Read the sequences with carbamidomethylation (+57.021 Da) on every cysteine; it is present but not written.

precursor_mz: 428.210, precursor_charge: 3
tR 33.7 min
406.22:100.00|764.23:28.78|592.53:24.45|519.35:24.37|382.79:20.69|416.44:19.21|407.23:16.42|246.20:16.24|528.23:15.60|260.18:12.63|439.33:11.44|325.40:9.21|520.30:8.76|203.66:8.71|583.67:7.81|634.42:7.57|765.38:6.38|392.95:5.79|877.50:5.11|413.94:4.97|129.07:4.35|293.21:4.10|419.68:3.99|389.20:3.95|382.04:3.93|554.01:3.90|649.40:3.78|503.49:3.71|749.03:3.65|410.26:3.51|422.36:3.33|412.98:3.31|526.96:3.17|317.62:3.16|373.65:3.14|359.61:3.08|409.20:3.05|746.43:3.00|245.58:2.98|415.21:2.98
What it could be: {"VKYEEDICAR": 0.99}
Modifications: only the fixed ones; Elemental formula: C54H87N15O19S; Bonds covered: 6 of 9; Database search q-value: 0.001; Neutral mass: 1281.608 Da
Peak labels:
406.22:100.00 [y3]|764.23:28.78 [?]|592.53:24.45 [y9^2]|519.35:24.37 [y4]|382.79:20.69 [?]|416.44:19.21 [?]|407.23:16.42 [y3 13C]|246.20:16.24 [y2]|528.23:15.60 [y8^2]|260.18:12.63 [y4^2]|439.33:11.44 [b7^2]|325.40:9.21 [b5^2]|520.30:8.76 [?]|203.66:8.71 [y3^2]|583.67:7.81 [?]|634.42:7.57 [y5]|765.38:6.38 [?]|392.95:5.79 [?]|877.50:5.11 [b7]|413.94:4.97 [?]|129.07:4.35 [?]|293.21:4.10 [?]|419.68:3.99 [?]|389.20:3.95 [y3-NH3]|382.04:3.93 [?]|554.01:3.90 [?]|649.40:3.78 [b5]|503.49:3.71 [?]|749.03:3.65 [?]|410.26:3.51 [?]|422.36:3.33 [?]|412.98:3.31 [?]|526.96:3.17 [?]|317.62:3.16 [y5^2]|373.65:3.14 [?]|359.61:3.08 [?]|409.20:3.05 [?]|746.43:3.00 [?]|245.58:2.98 [?]|415.21:2.98 [?]

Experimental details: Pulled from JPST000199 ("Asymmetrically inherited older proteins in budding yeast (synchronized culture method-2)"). The sample originates from Saccharomyces cerevisiae. Sample details: run type: fraction series; material: mother cells; time: one synchronized cell cycle from virgin G1 cells; fraction: 5. Proteins were digested with trypsin. Data were collected on LTQ Orbitrap. The fragment scans are low resolution (about ±0.5 m/z).